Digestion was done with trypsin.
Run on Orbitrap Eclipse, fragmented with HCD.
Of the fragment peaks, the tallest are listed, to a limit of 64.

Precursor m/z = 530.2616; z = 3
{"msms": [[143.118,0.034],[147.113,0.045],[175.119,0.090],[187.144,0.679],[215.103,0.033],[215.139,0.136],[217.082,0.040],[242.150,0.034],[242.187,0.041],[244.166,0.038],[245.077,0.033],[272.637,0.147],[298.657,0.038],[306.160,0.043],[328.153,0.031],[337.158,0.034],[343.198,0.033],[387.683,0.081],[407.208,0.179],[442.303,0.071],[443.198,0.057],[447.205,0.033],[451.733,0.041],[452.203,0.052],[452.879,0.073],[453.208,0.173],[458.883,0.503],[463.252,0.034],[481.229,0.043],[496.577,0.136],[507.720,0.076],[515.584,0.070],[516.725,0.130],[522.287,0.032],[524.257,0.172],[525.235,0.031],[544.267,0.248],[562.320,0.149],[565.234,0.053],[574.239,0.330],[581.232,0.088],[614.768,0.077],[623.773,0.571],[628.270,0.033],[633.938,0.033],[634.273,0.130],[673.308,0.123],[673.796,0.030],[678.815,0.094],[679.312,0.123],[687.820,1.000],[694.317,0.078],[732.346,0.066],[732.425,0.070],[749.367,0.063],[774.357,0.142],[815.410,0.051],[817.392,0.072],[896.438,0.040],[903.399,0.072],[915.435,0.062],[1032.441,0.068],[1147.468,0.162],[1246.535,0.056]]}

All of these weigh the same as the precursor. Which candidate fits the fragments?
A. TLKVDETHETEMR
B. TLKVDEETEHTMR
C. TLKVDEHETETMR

Answer: B, TLKVDEETEHTMR. Matches (b and y ions) = 13 for A, 21 for B and 14 for C.

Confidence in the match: very high
Peak assignments:
175.119,y1
187.144,a2
215.103,internal-VD
215.139,b2
217.082,internal-DE-CO
242.187,internal-LK
245.077,internal-DE
272.637,y4++
306.160,y2
328.153,y5-H2O++
337.158,y5++
343.198,internal-KVD
387.683,y6++
407.208,y3
442.303,b4
443.198,y7-H2O++
452.203,y7++
458.883,y11+++
496.577,y12+++
507.720,y8-H2O++
516.725,y8++
524.257,precursor-H2O+++
544.267,y4
565.234,y9-H2O++
574.239,y9++
614.768,y10-H2O++
623.773,y10++
673.308,y5
678.815,y11-H2O++
679.312,y11-NH3++
687.820,y11++
774.357,y6
815.410,b7
903.399,y7
1032.441,y8
1147.468,y9
1246.535,y10